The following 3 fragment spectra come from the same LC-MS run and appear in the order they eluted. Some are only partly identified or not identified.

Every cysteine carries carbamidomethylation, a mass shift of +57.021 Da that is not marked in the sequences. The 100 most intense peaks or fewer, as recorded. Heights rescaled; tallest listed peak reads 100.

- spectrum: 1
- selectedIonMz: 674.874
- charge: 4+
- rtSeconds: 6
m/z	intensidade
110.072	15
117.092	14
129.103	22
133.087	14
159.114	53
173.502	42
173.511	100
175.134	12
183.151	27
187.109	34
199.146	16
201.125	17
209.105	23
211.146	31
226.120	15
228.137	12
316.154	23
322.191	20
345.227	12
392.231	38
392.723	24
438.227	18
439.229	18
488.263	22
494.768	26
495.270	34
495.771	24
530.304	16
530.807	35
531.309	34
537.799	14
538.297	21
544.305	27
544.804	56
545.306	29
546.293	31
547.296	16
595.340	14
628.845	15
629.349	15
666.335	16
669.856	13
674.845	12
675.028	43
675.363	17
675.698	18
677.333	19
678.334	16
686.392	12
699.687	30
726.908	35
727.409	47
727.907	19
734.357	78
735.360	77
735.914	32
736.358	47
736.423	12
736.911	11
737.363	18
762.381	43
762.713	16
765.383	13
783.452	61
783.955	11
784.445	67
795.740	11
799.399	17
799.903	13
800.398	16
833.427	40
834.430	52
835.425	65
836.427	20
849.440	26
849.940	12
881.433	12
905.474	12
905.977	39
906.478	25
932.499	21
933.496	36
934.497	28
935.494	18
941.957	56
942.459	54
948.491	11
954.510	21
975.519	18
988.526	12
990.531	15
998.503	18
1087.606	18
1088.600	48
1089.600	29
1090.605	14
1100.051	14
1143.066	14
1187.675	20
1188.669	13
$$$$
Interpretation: AHLIELNQHSIITIN[Deamidated]SQPQVNGIR (prob. 0.50); or AHLIELNQHSIITINSQPQVN[Deamidated]GIR (prob. 0.20); or AHLIELNQHSIITINSQ[Deamidated]PQVNGIR (prob. 0.10)
Neutral mass: 2695.467 Da
Matched peaks (best match):
ion	m/z
imm. H	110.072
b2	209.105
b3	322.191
y3	345.227
y7++	392.231
b11++	628.845
b11++ isotope	629.349
b13-H2O++	726.908
b13-H2O++ isotope	727.409
b13-H2O++ 2nd isotope	727.907
b13++	735.914
y7	783.452

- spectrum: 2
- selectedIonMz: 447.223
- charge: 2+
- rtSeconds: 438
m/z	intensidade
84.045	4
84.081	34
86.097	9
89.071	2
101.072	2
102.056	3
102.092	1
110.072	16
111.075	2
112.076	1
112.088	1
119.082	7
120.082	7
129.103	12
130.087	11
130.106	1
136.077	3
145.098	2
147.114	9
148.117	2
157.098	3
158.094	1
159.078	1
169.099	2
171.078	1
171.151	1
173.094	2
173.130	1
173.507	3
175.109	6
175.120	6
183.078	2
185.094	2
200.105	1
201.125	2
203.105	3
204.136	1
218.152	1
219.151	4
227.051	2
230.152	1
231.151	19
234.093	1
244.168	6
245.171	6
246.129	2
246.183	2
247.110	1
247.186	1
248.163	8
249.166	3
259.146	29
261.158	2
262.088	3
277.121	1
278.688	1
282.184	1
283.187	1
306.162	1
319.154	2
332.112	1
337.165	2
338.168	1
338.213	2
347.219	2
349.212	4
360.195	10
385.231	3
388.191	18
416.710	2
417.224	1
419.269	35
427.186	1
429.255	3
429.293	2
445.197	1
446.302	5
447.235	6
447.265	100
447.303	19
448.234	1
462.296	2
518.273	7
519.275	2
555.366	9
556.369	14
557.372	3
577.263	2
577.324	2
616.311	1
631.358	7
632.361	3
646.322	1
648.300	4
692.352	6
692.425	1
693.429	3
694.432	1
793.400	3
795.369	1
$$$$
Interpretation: TCLTNQR selected as M+1 (prob. 0.75)
Neutral mass: 892.431 Da (M+1 peak)
Matched peaks:
ion	m/z
imm. Q-NH3	84.045
imm. L/I	86.097
imm. Q	101.072
imm. R-NH3	112.088
y1-NH3	158.094
y1	175.120
a2	234.093
b2	262.088
y3	417.224
y4	518.273
y4 isotope	519.275
y5	631.358
y5 isotope	632.361

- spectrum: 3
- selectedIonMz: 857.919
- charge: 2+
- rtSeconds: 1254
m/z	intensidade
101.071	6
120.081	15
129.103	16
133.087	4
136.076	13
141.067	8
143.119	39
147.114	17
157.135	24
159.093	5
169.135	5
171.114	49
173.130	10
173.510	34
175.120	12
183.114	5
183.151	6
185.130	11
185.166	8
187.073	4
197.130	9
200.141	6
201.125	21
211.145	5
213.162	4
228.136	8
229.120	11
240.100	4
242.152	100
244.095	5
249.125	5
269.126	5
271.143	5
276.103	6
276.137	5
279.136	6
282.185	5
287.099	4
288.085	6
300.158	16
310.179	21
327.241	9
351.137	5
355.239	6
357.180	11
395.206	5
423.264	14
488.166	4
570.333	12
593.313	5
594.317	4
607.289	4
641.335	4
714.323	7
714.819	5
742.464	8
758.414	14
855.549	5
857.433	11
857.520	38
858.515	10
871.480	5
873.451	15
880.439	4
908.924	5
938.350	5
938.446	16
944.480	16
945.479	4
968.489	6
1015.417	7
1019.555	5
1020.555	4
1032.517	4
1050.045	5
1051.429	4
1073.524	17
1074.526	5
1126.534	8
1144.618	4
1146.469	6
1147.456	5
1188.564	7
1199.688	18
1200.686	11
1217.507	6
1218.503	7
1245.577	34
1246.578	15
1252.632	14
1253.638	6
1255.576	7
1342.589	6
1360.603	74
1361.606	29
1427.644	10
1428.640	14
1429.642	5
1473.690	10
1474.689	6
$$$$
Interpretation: GIAIDGDEADSTFIYK (prob. 0.99)
Chemical formula: C76H115N17O28 | Protein's organism: Saccharomyces cerevisiae | Neutral mass: 1713.823 Da | Cleavage: one end was not made by the enzyme
Matched peaks:
ion	m/z
imm. F	120.081
y1-H2O	129.103
imm. Y	136.076
a2	143.119
y1	147.114
int. IA-CO	157.135
b2	171.114
int. IA	185.130
int. AD	187.073
int. ID-CO	201.125
int. ID	229.120
b3	242.152
int. TF	249.125
int. DGD	288.085
int. AID	300.158
y2	310.179
a4	327.241
b4	355.239
int. AIDG	357.180
y3	423.264
y4	570.333
y6	758.414
y7	873.451
y8	944.480
y8 isotope	945.479
y9	1073.524
y9 isotope	1074.526
y11	1245.577
y11 isotope	1246.578
y12-H2O	1342.589
y12	1360.603
y12 isotope	1361.606
y13	1473.690
y13 isotope	1474.689

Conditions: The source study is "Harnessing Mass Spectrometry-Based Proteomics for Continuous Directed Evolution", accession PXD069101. Sample origin: Saccharomyces cerevisiae. Experimental condition: method: nano C18 LC, Orbitrap Fusion DDA, label-free. The protease here was trypsin. The fragmentation method was HCD.